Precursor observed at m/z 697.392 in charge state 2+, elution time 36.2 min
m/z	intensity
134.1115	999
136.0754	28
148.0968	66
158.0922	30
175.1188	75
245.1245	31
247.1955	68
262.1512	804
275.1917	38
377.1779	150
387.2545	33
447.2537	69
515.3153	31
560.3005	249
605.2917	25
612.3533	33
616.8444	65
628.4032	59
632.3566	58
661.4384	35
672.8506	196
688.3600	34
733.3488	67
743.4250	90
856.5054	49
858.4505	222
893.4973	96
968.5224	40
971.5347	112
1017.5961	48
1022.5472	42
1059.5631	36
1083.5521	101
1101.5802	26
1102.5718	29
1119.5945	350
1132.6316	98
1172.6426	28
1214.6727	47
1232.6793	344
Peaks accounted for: y1 at 175.1188; y2 at 262.1512; y3 at 377.1779; y5 at 605.2917; y6 at 733.3488; y7 at 893.4973; y7²⁺ at 447.2537; y8 at 1022.5472; y9 at 1119.5945; y9²⁺ at 560.3005; y10 at 1232.6793; y10²⁺ at 616.8444; b2 at 275.1917; b5 at 661.4384; b9 at 1132.6316; y1-NH3 at 158.0922; y2-NH3 at 245.1245; y9-H2O at 1101.5802; y9-NH3 at 1102.5718; y10-H2O at 1214.6727; a1 at 134.1115; a2 at 247.1955; int. PEK[+32.0564] at 387.2545; int. PEK[+32.0564]Q at 515.3153; int. PEK[+32.0564]QID at 743.4250
Top candidate: [+32.0564]-ELPEK[+32.0564]QIDDSR
Posterior probability: 90%
Modifications: a deuterated dimethyl label on the N-terminus and a deuterated dimethyl label on K5 | Molecular formula: C59H92[2H]8N16O22 | Calculated mass: 1392.7700 Da | Matched intensity: 78% | Bonds covered: 9 of 10 | Order not fixed by the main ion series: I7-D8

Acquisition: Sample from Mus musculus. Sample details: strain: C57BL/6; material: primary cortical neurons (embryonic, 7 days in vitro); medium: neurobasal medium with B27; extract: N-terminal peptide enrichment (TAILS); fraction: fraction 1. Proteins were subjected to digestion with trypsin. Data were collected with HCD fragmentation on LTQ Orbitrap.